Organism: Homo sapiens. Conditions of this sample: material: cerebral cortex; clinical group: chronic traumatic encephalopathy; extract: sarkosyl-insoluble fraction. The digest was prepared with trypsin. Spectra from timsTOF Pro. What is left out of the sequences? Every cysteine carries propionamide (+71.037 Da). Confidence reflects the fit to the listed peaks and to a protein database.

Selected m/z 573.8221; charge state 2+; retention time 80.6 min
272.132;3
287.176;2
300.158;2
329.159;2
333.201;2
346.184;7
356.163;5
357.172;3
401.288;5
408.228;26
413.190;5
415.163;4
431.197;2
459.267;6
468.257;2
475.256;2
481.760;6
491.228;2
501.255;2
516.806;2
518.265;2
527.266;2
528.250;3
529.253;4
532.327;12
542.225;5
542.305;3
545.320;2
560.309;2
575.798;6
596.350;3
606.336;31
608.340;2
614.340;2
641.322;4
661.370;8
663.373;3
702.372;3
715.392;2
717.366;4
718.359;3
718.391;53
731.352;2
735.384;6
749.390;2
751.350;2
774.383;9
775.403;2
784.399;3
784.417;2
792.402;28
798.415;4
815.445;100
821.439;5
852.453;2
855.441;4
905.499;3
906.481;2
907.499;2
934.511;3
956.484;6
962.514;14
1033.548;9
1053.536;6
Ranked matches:
#1 LAFPGEMLLR: 99%
PTMs: none
Formula: C53H87N13O13S
Precursor error: +2.6 ppm
From protein: Neutral amino acid transporter A (SLC1A4, P43007)
Location: 75-84
Residues the ladder does not order: L8-R10
Matched peaks: 401.29 -> y(3), 532.33 -> y(4), 661.37 -> y(5), 718.39 -> y(6), 815.45 -> y(7), 408.23 -> y(7)^2, 962.51 -> y(8), 481.76 -> y(8)^2, 1033.55 -> y(9), 798.42 -> y(7)-NH3, 468.26 -> b(5)-H2O, 415.16 -> internal PGEM, 431.20 -> internal GEML, 528.25 -> internal PGEML